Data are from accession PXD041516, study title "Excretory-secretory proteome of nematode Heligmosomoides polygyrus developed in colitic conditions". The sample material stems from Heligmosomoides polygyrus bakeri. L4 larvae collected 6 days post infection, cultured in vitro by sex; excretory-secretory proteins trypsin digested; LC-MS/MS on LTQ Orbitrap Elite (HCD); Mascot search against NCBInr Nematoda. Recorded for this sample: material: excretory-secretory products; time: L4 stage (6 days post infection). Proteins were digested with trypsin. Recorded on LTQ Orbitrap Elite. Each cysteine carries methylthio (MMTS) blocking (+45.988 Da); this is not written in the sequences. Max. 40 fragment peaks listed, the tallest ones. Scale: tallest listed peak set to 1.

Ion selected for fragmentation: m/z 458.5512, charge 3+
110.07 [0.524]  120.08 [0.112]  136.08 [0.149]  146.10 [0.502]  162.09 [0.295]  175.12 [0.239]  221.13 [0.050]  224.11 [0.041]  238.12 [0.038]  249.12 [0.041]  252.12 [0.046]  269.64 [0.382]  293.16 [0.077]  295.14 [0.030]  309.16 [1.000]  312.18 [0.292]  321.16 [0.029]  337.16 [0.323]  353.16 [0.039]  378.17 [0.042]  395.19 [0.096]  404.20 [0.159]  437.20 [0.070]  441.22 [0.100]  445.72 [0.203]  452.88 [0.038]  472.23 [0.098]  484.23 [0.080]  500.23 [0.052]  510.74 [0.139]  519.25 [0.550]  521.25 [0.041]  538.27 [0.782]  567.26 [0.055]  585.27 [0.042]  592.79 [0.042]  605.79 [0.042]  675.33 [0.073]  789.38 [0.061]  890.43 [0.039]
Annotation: y1 +R at 175.12, y2 +H at 312.18, y3 +E at 441.22, y4 +P at 538.27, y4^2 at 269.64, y5 +H at 675.33, y6 +N at 789.38, y6^2 at 395.19, y7 +T at 890.43, y7^2 at 445.72, y8^2 +F at 519.25, y9^2 +F at 592.79, b2 +[+26.0157]-YF at 337.16, b3 +F at 484.23, b4 +T at 585.27, y4-NH3 at 521.25, y7-NH3^2 at 437.20, y8-NH3^2 at 510.74, b4-H2O at 567.26, a1 at 162.09, a2 at 309.16, precursor-NH3^3 at 452.88, FF internal at 295.14, TNH internal at 353.16, FTNH internal at 500.23, imm H at 110.07, imm F at 120.08, imm Y at 136.08
Ranked matches: {"[+26.0157]-YFFTNHPEHR": 0.90}
PTMs: an acetaldehyde adduct on the N-terminus | Calculated monoisotopic mass: 1372.6313 Da | Precursor error: +0.4 ppm | Intensity explained: 83% | Bonds covered: 9 of 9 | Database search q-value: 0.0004 | Order not shown by the fragments: none